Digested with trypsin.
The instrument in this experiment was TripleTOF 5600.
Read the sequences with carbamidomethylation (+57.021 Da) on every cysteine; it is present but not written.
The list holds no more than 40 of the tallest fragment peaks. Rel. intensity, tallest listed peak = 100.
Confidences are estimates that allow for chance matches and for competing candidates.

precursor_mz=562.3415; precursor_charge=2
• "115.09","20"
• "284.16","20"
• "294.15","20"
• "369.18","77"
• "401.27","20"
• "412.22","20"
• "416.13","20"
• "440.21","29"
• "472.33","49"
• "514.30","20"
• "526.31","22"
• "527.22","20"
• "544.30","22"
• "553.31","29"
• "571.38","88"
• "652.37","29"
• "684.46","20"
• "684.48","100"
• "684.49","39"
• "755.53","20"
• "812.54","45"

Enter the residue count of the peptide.
Residue count: 11.

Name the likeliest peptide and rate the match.
[-17.0265]-QTVGALVAIIR
Match confidence: 90%

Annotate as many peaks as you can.
a3 at 284.16, b3-H2O at 294.15, b4 at 369.18, a5 at 412.22, b5 at 440.21, y4 at 472.33, b6 at 553.31, y5 at 571.38, b7 at 652.37, y6 at 684.48, y7 at 755.53, y8 at 812.54